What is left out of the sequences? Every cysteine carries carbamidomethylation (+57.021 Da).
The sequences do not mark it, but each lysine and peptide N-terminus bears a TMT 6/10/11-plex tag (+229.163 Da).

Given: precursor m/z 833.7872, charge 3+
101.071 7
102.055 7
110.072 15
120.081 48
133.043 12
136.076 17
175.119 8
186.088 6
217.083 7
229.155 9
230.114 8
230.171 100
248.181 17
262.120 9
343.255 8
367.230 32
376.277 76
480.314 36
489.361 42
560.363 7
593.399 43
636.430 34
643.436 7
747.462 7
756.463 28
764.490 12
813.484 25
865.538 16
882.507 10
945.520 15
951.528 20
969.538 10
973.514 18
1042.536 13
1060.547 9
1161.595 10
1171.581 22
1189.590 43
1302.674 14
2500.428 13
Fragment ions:
- 101.07: Q immonium
- 102.06: E immonium
- 110.07: H immonium
- 120.08: F immonium
- 133.04: C(cam) immonium
- 136.08: Y immonium
- 186.09: int. NA
- 217.08: int. SE
- 230.11: int. TQ
- 230.17: cleaved tag
- 262.12: int. FN
- 367.23: b1
- 376.28: y1
- 480.31: b2
- 489.36: y2
- 593.40: b3
- 636.43: y3
- 747.46: y4-NH3
- 756.46: b4
- 764.49: y4
- 813.48: b5
- 865.54: y5
- 945.52: a6
- 973.51: b6
- 1042.54: b7-H2O
- 1060.55: b7
- 1161.60: a8
- 1171.58: b8-H2O
- 1189.59: b8
- 1302.67: b9
Interpretation: HILYGCSELFNATQFIK
Confidence in the match: 0.99
Could also be: none
Elemental formula: C110[13C]8H181N25[15N]2O30S
Calculated monoisotopic mass: 2498.3397 Da
Matched intensity: 87%
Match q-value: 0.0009
Protein: Sec1 family domain-containing protein 1 (SCFD1, Q8WVM8)
Location: 618-634
Species: Homo sapiens
Precursor neutral mass: 2498.340 Da
Stretches of unproven order: F10-A12

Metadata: Sample: Homo sapiens. The sample: strain: iPSC line with NKX2-1 GFP and SFTPC tdTomato reporters; material: iPSC-derived alveolar epithelial type 2 cells; genotype: doxycycline-inducible KRAS G12D in AAVS1; extract: whole proteome; tmt mix: doxycycline vs vehicle. The proteins had been digested by trypsin. MS used: Q Exactive HF-X. Multiply charged fragments may be listed at their singly charged m/z, since the data were charge-deconvoluted.